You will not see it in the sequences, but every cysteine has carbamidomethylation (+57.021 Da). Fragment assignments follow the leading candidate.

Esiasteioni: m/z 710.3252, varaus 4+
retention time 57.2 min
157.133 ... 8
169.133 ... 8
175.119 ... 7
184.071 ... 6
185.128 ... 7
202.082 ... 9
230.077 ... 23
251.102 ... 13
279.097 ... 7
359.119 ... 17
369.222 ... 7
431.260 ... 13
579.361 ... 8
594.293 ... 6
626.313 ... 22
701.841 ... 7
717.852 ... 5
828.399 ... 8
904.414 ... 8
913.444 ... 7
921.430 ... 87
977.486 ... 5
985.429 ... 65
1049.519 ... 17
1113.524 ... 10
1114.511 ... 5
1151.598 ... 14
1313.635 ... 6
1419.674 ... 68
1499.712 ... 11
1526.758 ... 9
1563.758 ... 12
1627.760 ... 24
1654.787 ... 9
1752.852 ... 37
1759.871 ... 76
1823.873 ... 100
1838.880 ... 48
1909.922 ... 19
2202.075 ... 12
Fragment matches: 175.119 is y1+ +R, 626.313 is y4+ +QHW, 985.429 is y7+ +PM[Oxidation]D, 1113.524 is y8+ +K, 1313.635 is y10+ +TV, 1627.760 is y13+ +EGQ, 1823.873 is y15+ +PV, 2202.075 is y18+ +YSK, 230.077 is b2+ +ND, 359.119 is b3+ +E, 921.430 is y7-CH4SO+, 1049.519 is y8-CH4SO+, 1563.758 is y13-CH4SO+, 202.082 is a2+
Assignment: NDEYDYSKPVEGQTVKPM[Oxidation]DQHWR (0.90)
Mods: oxidation on M18
Chemical formula: C123H180N34O42S
Monoisotopic mass: 2837.2715 Da
Source protein: succinate dehydrogenase (g.20517, A0A1B6EZ12)
Position in protein: 261-283
Order taken from the database: N1-D2, Y4-D5, Y6-K8, P9-V10, E11-Q13, T14-V15, P17-D19, Q20-W22

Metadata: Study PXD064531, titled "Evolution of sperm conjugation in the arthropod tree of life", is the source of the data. Enzymatic digestion was performed using trypsin. Recorded on Orbitrap Fusion Lumos.